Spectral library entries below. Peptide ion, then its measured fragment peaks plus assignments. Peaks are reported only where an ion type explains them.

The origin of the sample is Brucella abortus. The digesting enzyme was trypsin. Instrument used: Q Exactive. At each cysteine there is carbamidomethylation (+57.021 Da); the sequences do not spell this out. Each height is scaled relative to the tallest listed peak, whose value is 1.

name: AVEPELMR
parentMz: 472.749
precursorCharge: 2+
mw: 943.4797
mass: [143.118,171.113,175.119,199.108,201.124,209.092,227.103,229.119,289.135,300.155,306.160,323.174,340.188,402.217,419.245,530.282,548.289,628.310,645.340,756.369,774.382]
relInt: [0.80,0.38,0.19,0.04,0.02,0.10,0.06,0.02,0.02,0.01,0.16,0.15,0.06,0.02,0.21,0.07,0.16,0.05,1.00,0.13,0.39]
ann: ["a2","b2","y1","internal EP-CO","internal VE-CO","internal EP-H2O","internal EP","internal VE","y2-NH3","b3","y2","y5(2+)","internal PEL","y3-NH3","y3","y4-H2O","y4","y5-NH3","y5","y6-H2O","y6"]
Probability: 0.99

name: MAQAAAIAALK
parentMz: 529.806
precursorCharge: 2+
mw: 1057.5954
mass: [129.103,147.113,175.093,200.103,203.086,214.120,256.165,260.196,271.141,327.203,342.180,515.357,586.393,657.437,728.467,839.505,856.527,927.567]
relInt: [0.24,0.28,0.84,0.35,0.39,0.12,0.21,0.24,0.17,0.29,0.10,0.37,0.38,0.68,1.00,0.25,0.33,0.27]
ann: ["y1-H2O","y1","a2","internal AQ","b2","internal AAA","internal AAI","y2","internal AQA","internal AAAI","internal AQAA","y5","y6","y7","y8","y9-NH3","y9","y10"]
Probability: 0.99

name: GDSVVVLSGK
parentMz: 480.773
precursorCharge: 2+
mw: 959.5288
mass: [129.103,145.061,147.113,199.145,204.135,242.077,260.088,286.177,291.167,341.146,404.249,503.323,602.388,701.460,788.492]
relInt: [0.11,0.10,0.09,0.18,0.21,0.26,0.20,0.06,0.57,0.19,0.48,0.50,1.00,0.13,0.12]
ann: ["y1-H2O","a2","y1","internal VV","y2","b3-H2O","b3","internal SVV","y3","b4-H2O","y4","y5","y6","y7","y8"]
Probability: 0.99

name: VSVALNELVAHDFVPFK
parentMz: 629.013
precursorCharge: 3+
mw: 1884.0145
mass: [130.086,147.113,159.113,187.108,217.134,228.135,244.093,245.130,258.145,268.166,357.177,391.235,499.232,708.367,800.426,889.458,960.494,1059.564,1172.651]
relInt: [0.09,0.12,0.56,0.54,0.09,0.11,0.12,0.11,0.32,0.28,0.33,1.00,0.13,0.09,0.10,0.23,0.31,0.29,0.09]
ann: ["y1-NH3","y1","a2","b2","internal PF-CO","internal LN","internal NE","internal PF","internal SVA","b3-H2O","internal LNE","y3","internal HDFV","y12(2+)","y14(2+)","y7","y8","y9","y10"]
Probability: 0.99